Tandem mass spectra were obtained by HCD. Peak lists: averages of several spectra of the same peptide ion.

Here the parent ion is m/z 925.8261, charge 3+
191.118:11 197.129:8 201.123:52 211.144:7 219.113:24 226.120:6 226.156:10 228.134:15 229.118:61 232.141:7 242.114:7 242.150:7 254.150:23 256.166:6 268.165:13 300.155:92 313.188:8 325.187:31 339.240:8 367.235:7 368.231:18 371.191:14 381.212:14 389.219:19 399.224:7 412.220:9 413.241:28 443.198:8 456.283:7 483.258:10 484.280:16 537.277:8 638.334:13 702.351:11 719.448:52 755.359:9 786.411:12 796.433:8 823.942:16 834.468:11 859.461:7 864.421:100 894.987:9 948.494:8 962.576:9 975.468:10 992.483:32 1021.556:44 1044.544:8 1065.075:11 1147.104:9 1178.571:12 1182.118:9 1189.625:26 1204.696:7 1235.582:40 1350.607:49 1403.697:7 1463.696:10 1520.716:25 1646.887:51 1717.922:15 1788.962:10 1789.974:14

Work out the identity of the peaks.
201.123 a2
211.144 PL internal
228.134 GVA internal
229.118 b2
242.114 SPG internal
242.150 VAA internal
254.150 PGV internal
256.166 ALA internal
300.155 b3
325.187 PGVA internal
339.240 PLK internal
381.212 y3
413.241 b4
443.198 PCLE internal
456.283 a5
484.280 b5
719.448 y6
823.942 y14++
834.468 y7
859.461 y15++
894.987 y16++
962.576 y8
1021.556 y19++
1065.075 y20++
1182.118 y22++
1189.625 b23-NH3++
1204.696 y10
1646.887 y14
1717.922 y15
1788.962 y16
1789.974 y16 isotope

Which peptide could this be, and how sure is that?
DLALAYSPGVAAPCLEIEKDPLKAYK - 0.99

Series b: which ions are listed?
b2, b3, b4 and b5.

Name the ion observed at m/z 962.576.
The ion at m/z 962.576 is y8, corresponding to the last 8 residues (KDPLKAYK), charge 1+.

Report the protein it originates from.
NADP-dependent malic enzyme (maeB, P76558), residues 34 to 59.

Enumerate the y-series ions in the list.
y3, y6, y7, y8, y10, y14, y15, y16, y19, y20 and y22.